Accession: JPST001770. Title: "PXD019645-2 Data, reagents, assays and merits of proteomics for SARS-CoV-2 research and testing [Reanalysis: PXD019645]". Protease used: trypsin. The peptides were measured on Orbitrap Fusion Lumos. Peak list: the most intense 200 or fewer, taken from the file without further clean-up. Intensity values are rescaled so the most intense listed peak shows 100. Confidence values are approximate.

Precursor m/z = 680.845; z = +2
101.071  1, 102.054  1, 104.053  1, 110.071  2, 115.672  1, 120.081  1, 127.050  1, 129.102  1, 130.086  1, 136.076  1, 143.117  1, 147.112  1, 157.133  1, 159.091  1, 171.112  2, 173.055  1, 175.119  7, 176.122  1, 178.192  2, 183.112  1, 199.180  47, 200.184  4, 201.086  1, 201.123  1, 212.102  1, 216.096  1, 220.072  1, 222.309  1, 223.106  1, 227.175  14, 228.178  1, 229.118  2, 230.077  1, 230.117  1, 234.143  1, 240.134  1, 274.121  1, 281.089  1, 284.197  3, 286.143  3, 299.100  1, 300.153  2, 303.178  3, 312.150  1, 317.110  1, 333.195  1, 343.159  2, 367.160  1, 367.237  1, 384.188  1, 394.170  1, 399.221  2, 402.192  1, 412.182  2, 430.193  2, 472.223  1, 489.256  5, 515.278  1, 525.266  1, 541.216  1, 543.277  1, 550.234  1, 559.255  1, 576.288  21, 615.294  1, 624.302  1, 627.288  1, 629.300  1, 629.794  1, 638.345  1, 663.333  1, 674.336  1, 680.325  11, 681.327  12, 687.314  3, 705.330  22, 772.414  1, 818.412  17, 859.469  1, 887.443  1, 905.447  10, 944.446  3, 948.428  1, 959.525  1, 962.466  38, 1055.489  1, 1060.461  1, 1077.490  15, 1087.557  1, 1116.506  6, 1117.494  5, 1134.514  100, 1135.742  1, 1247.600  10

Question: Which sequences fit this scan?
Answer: {"LLGDGSLESWQR": "99%"}

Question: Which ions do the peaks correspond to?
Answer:
y1	175.12
y2	303.18
y3	489.26
y4	576.29
y5	705.33
y6	818.41
y7	905.45
y8	962.47
y9	1077.49
y10	1134.51
y11	1247.60
y11^2	624.30
b2	227.18
b3	284.20
b4	399.22
b6	543.28
y4-NH3	559.26
y5-H2O	687.31
y7-H2O	887.44
y9-NH3	1060.46
y10-H2O	1116.51
y10-NH3	1117.49
y11-H2O^2	615.29
b6-H2O	525.27
b7-H2O	638.35
a2	199.18
a6	515.28
internal-LG-CO	143.12
internal-LG	171.11
internal-GD	173.06
internal-SL-H2O	183.11
internal-SL	201.12
internal-GDG	230.08
internal-GDGS	317.11
internal-LGDG	343.16
imm Q	101.07
imm E	102.05
imm W	159.09
y1 13C	176.12
a2 13C	200.18
b2 13C	228.18